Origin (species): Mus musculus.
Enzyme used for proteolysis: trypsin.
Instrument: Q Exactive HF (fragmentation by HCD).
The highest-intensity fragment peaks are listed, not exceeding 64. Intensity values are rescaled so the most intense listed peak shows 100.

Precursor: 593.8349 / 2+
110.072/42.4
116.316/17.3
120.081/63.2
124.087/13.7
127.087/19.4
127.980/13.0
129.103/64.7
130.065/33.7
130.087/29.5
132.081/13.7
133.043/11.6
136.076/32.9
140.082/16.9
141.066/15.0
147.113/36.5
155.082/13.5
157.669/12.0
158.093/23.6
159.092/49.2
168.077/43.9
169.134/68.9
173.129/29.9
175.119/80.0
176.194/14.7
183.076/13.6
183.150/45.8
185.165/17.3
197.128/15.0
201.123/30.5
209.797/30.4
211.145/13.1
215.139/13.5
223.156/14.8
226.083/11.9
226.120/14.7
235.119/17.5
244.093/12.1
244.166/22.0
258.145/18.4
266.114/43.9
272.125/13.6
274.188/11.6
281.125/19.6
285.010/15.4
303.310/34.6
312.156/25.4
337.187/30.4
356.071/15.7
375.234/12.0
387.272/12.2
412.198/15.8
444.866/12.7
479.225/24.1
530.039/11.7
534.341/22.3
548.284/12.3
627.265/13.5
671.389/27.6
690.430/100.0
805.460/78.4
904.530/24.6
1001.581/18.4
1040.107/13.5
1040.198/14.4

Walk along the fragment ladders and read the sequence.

Converting the precursor at m/z 593.8349 (2+) to neutral mass gives 1185.655 Da.

y fragments, read from the C-terminus, starting with one water and one proton (19.018):
y1 175.119: +156.101 = R
y2 274.188: +99.069 = V
y3 387.272: +113.084 = L/I
y4 534.341: +147.069 = F
y? 690.430: +156.089 = possibly R, or G + V (order not shown)
y? 805.460: +115.030 = D
y? 904.530: +99.070 = V
y? 1001.581: +97.051 = P
Last y ion to whole peptide (MH+): 185.08 = possibly A + N, or G + Q (order not shown)

What the steps support is [185.08 Da]PVD[156.089 Da]FLVR; they leave the rest open. Leu and Ile weigh the same, so both are written L.

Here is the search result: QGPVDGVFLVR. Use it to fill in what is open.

185.08 Da is QG, whose residues add up to 185.080.
156.089 Da is GV, whose residues add up to 156.090.
Peptide mass: 1185.651 Da (calculated).

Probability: 99%
Matched peaks:
175.12	y1
274.19	y2
387.27	y3
534.34	y4
690.43	y6
805.46	y7
904.53	y8
1001.58	y9
168.08	b2-H2O
266.11	b3-NH3
479.23	b5-H2O
158.09	a2
272.13	int VDG
312.16	int PVD
120.08	imm(F)